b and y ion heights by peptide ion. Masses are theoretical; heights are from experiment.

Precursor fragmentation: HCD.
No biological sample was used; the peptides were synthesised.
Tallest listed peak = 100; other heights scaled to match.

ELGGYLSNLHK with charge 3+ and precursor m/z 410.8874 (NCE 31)
988.521 : 2 [y9]
931.500 : 1 [y8]
874.478 : 5 [y7]
711.415 : 55 [y6]
598.331 : 100 [y5]
511.299 : 14 [y4]
494.764 : 15 [y9 2+]
466.253 : 8 [y8 2+]
437.743 : 10 [y7 2+]
397.256 : 10 [y3]
356.211 : 20 [y6 2+]
299.669 : 7 [y5 2+]
284.172 : 37 [y2]
243.134 : 2 [b2]
147.113 : 11 [y1]

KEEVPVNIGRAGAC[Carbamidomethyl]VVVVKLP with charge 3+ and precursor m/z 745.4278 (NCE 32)
1003.564 : 9 [b19 2+]
939.517 : 45 [b18 2+]
909.504 : 5 [b8]
889.983 : 90 [b17 2+]
840.448 : 100 [b16 2+]
790.914 : 86 [b15 2+]
741.380 : 46 [b14 2+]
682.377 : 6 [b6]
661.365 : 6 [b13 2+]
486.256 : 43 [b4]
387.187 : 10 [b3]
357.250 : 10 [y3]
258.145 : 21 [b2]
229.155 : 41 [y2]
116.071 : 42 [y1]

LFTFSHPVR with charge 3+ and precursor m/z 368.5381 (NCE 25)
742.399 : 23 [y6]
595.331 : 62 [y5]
508.299 : 31 [y4]
495.761 : 55 [y8 2+]
422.227 : 100 [y7 2+]
371.703 : 40 [y6 2+]
371.240 : 94 [y3]
298.169 : 26 [y5 2+]
261.160 : 13 [b2]
254.653 : 25 [y4 2+]
186.124 : 6 [y3 2+]
175.119 : 20 [y1]

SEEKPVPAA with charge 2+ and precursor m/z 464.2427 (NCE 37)
840.446 : 1 [y8]
838.430 : 2 [b8]
767.393 : 1 [b7]
711.404 : 5 [y7]
670.341 : 58 [b6]
582.361 : 5 [y6]
571.272 : 26 [b5]
474.219 : 11 [b4]
454.266 : 33 [y5]
419.719 : 1 [b8 2+]
384.200 : 6 [b7 2+]
357.213 : 8 [y4]
356.205 : 2 [y7 2+]
346.124 : 13 [b3]
335.674 : 2 [b6 2+]
286.140 : 6 [b5 2+]
258.145 : 100 [y3]
217.082 : 45 [b2]
161.092 : 8 [y2]

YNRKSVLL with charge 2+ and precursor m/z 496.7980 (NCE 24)
861.494 : 5 [b7]
829.525 : 1 [y7]
748.410 : 20 [b6]
715.482 : 1 [y6]
649.342 : 3 [b5]
562.310 : 4 [b4]
559.381 : 1 [y5]
434.215 : 2 [b3]
431.251 : 100 [b7 2+]
415.266 : 2 [y7 2+]
374.709 : 7 [b6 2+]
344.254 : 1 [y3]
325.174 : 1 [b5 2+]
278.114 : 2 [b2]
245.186 : 18 [y2]
132.102 : 3 [y1]

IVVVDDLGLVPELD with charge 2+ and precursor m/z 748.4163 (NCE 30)
1023.608 : 11 [b10]
924.540 : 21 [b9]
811.456 : 18 [b8]
572.293 : 10 [y5]
473.224 : 100 [y4]
376.171 : 6 [y3]
312.228 : 15 [b3]
247.129 : 20 [y2]
213.160 : 16 [b2]
134.045 : 4 [y1]

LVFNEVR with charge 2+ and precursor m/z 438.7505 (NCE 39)
763.410 : 18 [y6]
664.341 : 100 [y5]
517.273 : 28 [y4]
403.230 : 8 [y3]
274.187 : 47 [y2]
213.160 : 15 [b2]
175.119 : 59 [y1]

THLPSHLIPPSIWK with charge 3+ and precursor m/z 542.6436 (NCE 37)
1177.673 : 1 [y10]
953.582 : 1 [y8]
899.510 : 11 [b8]
840.498 : 9 [y7]
786.426 : 12 [b7]
727.414 : 100 [y6]
673.342 : 31 [b6]
637.866 : 1 [y11 2+]
630.361 : 27 [y5]
545.824 : 2 [y9 2+]
536.283 : 15 [b5]
533.308 : 5 [y4]
498.785 : 1 [b9 2+]
450.259 : 3 [b8 2+]
446.276 : 3 [y3]
393.716 : 18 [b7 2+]
364.211 : 15 [y6 2+]
352.198 : 44 [b3]
337.174 : 64 [b6 2+]
333.192 : 24 [y2]
315.684 : 4 [y5 2+]
239.114 : 49 [b2]
147.113 : 11 [y1]

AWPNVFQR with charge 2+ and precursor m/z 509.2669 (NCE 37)
760.410 : 100 [y6]
663.357 : 43 [y5]
549.314 : 24 [y4]
450.246 : 19 [y3]
380.709 : 14 [y6 2+]
355.176 : 1 [b3]
303.178 : 8 [y2]
258.124 : 16 [b2]
175.119 : 15 [y1]

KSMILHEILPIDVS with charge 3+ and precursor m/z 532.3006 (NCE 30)
1390.776 : 3 [b12]
1065.613 : 82 [b9]
952.528 : 28 [b8]
839.444 : 9 [b7]
745.426 : 3 [b13 2+]
710.402 : 8 [b6]
695.892 : 95 [b12 2+]
638.378 : 13 [b11 2+]
581.836 : 45 [b10 2+]
573.343 : 7 [b5]
533.310 : 100 [b9 2+]
530.282 : 1 [y5]
476.768 : 42 [b8 2+]
460.259 : 4 [b4]
420.226 : 23 [b7 2+]
355.705 : 3 [b6 2+]
347.175 : 1 [b3]
320.145 : 2 [y3]
216.134 : 2 [b2]
205.118 : 32 [y2]
106.050 : 29 [y1]

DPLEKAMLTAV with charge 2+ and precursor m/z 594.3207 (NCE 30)
1070.555 : 24 [b10]
999.518 : 48 [b9]
975.554 : 14 [y9]
898.470 : 46 [b8]
862.470 : 26 [y8]
785.386 : 31 [b7]
733.428 : 16 [y7]
654.346 : 19 [b6]
583.309 : 7 [b5]
536.807 : 9 [y10 2+]
535.781 : 21 [b10 2+]
534.296 : 2 [y5]
500.263 : 29 [b9 2+]
455.214 : 26 [b4]
449.739 : 8 [b8 2+]
403.255 : 5 [y4]
393.197 : 3 [b7 2+]
326.171 : 25 [b3]
290.171 : 23 [y3]
213.087 : 23 [b2]
189.123 : 100 [y2]
118.086 : 45 [y1]

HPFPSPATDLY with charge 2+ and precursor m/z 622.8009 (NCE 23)
1063.521 : 42 [b10]
1010.483 : 1 [y9]
950.437 : 100 [b9]
863.415 : 1 [y8]
835.410 : 9 [b8]
766.362 : 1 [y7]
734.362 : 16 [b7]
679.330 : 5 [y6]
663.325 : 1 [b6]
582.277 : 1 [y5]
566.272 : 16 [b5]
532.264 : 25 [b10 2+]
511.240 : 3 [y4]
479.240 : 1 [b4]
475.722 : 37 [b9 2+]
418.208 : 6 [b8 2+]
410.192 : 2 [y3]
382.187 : 3 [b3]
367.685 : 9 [b7 2+]
332.166 : 3 [b6 2+]
295.165 : 16 [y2]
235.119 : 7 [b2]
182.081 : 36 [y1]

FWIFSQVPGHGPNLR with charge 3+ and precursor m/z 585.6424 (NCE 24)
1161.612 : 1 [y11]
946.522 : 2 [y9]
847.453 : 33 [y8]
809.398 : 1 [b6]
804.426 : 7 [y14 2+]
750.401 : 1 [y7]
711.386 : 100 [y13 2+]
693.379 : 1 [y6]
654.844 : 61 [y12 2+]
594.307 : 1 [b4]
581.310 : 22 [y11 2+]
556.320 : 4 [y5]
537.794 : 3 [y10 2+]
499.299 : 1 [y4]
473.764 : 2 [y9 2+]
447.239 : 8 [b3]
424.230 : 10 [y8 2+]
347.193 : 1 [y6 2+]
334.155 : 52 [b2]
175.119 : 1 [y1]